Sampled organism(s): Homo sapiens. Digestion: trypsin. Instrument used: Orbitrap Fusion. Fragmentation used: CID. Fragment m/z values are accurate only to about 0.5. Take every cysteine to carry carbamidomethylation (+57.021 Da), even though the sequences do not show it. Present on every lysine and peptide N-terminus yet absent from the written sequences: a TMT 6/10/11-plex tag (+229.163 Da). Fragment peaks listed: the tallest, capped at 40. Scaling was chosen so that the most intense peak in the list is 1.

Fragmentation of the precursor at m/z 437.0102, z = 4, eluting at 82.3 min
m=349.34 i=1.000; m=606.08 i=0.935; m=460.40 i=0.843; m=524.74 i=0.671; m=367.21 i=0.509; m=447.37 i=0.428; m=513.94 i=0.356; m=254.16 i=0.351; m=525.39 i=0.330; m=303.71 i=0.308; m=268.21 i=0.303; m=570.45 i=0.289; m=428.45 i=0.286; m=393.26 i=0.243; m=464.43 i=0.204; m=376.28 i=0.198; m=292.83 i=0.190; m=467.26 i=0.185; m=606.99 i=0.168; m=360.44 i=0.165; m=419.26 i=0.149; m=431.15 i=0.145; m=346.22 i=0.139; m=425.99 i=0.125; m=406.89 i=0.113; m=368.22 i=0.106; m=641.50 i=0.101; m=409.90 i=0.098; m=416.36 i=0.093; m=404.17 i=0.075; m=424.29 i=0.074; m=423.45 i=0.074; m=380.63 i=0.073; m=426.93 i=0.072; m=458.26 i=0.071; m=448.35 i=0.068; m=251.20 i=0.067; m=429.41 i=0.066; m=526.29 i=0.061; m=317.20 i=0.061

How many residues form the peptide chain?
12 residues long.

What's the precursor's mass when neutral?
Result 1744.012 Da; calc: (m/z − 1.00728) × 4.

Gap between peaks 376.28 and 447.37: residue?
The gap equals 71.09 and corresponds to alanine (A), which has a residue mass of 71.04.

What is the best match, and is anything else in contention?
HPAAIVDDLHAK
Est. probability: 99%

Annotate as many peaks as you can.
268.21 b(3)^2+; 292.83 y(3)^2+; 303.71 b(4)^2+; 349.34 y(4)^2+; 360.44 b(5)^2+; 367.21 b(1); 368.22 b(1) isotope; 376.28 y(1); 406.89 y(5)^2+; 409.90 b(6)^2+; 447.37 y(2); 448.35 y(2) isotope; 458.26 b(7)-H2O^2+; 460.40 y(11)^3+; 464.43 y(6)^2+ or b(2); 467.26 b(7)^2+; 513.94 y(7)^2+; 524.74 b(8)^2+; 570.45 y(8)^2+; 606.08 y(9)^2+; 641.50 y(10)^2+